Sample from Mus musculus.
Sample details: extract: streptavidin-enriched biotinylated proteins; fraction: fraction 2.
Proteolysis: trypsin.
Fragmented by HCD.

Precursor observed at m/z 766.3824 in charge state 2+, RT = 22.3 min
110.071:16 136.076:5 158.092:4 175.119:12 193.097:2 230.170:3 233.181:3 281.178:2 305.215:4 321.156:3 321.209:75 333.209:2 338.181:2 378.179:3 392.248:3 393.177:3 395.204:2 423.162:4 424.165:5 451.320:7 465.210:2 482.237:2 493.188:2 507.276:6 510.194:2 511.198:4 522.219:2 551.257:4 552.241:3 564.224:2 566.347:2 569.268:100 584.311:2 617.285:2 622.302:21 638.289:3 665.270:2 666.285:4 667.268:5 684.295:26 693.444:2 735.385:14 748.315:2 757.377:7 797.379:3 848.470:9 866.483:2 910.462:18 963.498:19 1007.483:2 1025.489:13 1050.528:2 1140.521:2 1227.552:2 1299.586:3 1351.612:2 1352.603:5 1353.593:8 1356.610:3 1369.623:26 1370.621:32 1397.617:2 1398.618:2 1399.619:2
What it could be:
#1 [TMTpro]-SDDIIN[Deamidated]SSGYR: 99%
Calculated monoisotopic mass: 1530.7487 Da; Share of listed intensity explained: 55%; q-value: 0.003; Protein: Acyl-coenzyme A synthetase ACSM2, mitochondrial (Acsm2, Q8K0L3); Position in protein: 463-473; Observed mass: 1530.750 Da
What each peak is: [(136.076, "Imm-Y"), (158.092, "y_1-NH3"), (175.119, "y_1"), (305.215, "cleaved tag"), (321.156, "y_2-NH3"), (338.181, "y_2"), (378.179, "y_3-NH3"), (392.248, "b_1"), (395.204, "y_3"), (465.210, "y_4-NH3"), (482.237, "y_4"), (507.276, "b_2"), (551.257, "y_5-H2O"), (552.241, "y_5-NH3"), (569.268, "y_5"), (622.302, "b_3"), (666.285, "y_6-H2O"), (667.268, "y_6-NH3"), (684.295, "y_6"), (735.385, "b_4"), (757.377, "p-H2O²⁺"), (797.379, "y_7"), (848.470, "b_5"), (910.462, "y_8"), (963.498, "b_6"), (1007.483, "y_9-H2O"), (1025.489, "y_9"), (1050.528, "b_7"), (1140.521, "y_10")]